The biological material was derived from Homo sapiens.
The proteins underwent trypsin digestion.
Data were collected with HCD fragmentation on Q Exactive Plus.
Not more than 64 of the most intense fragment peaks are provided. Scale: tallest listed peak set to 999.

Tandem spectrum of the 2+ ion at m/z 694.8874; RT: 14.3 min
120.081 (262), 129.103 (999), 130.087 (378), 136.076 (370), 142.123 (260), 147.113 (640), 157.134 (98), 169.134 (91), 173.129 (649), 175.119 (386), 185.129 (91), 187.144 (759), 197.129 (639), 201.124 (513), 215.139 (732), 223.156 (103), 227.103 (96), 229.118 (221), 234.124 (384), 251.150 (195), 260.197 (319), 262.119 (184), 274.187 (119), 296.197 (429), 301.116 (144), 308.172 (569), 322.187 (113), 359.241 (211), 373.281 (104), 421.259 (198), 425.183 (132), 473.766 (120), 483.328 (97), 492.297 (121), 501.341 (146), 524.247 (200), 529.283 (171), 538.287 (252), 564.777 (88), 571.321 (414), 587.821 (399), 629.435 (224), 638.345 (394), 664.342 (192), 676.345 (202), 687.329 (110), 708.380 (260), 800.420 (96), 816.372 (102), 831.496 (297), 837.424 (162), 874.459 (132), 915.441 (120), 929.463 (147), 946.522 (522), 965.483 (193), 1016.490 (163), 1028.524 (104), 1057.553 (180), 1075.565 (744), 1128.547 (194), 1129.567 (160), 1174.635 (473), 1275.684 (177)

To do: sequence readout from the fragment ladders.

In neutral form, the 2+ precursor at m/z 694.8874 has a mass of 1387.760 Da.

y series, read from the C-terminus, starting from water plus a proton (19.018):
y1 147.113: +128.095 = K
y2 260.197: +113.084 = L/I
y3 373.281: +113.084 = L/I
y4 501.341: +128.060 = Q
y5 629.435: +128.094 = K
y7 831.496: +202.061 = a gap, perhaps A + M, or D + S
y8 946.522: +115.026 = D
y9 1075.565: +129.043 = E
y10 1174.635: +99.070 = V
y11 1275.684: +101.049 = T
From the last y ion to the intact peptide (MH+): 113.08 = L/I

Beginning at a proton (1.007), read the b ions from the N-terminus:
b2 215.139: +214.132 = a gap, perhaps L/I + T
b? 1016.490: +801.351 = a gap, left open
b? 1129.567: +113.077 = L/I
Subtract the last b ion from the whole peptide (MH+, less water): 241.19 = a gap, perhaps K + L/I

Combined: LTVED[202.061 Da]KQLLK. These steps give only the mass of each gap. Any L could be I.

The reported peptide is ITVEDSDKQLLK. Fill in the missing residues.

202.061 Da is SD, whose residues add up to 202.059.
Whole peptide: calculated 1387.756 Da, measured 1387.760.

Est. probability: 99%
Marked peaks:
147.113  y1+
260.197  y2+
373.281  y3+
501.341  y4+
629.435  y5+
831.496  y7+
946.522  y8+
473.766  y8++
1075.565  y9+
538.287  y9++
1174.635  y10+
587.821  y10++
1275.684  y11+
638.345  y11++
215.139  b2+
1016.490  b9+
1129.567  b10+
129.103  y1-H2O+
130.087  y1-NH3+
483.328  y4-H2O+
1057.553  y9-H2O+
529.283  y9-H2O++
197.129  b2-H2O+
296.197  b3-H2O+
187.144  a2+
173.129  int(TV-CO)
201.124  int(TV)
229.118  int(VE)
Likely co-fragmented peptide: NFYQEHPDLAR, 2+, precursor 695.33. Ions: y1+ 175.119, b2+ 262.119, y3+ 359.241, b3+ 425.183, y5+ 571.321, y6+ 708.380, y7+ 837.424, y8+ 965.483, y9+ 1128.547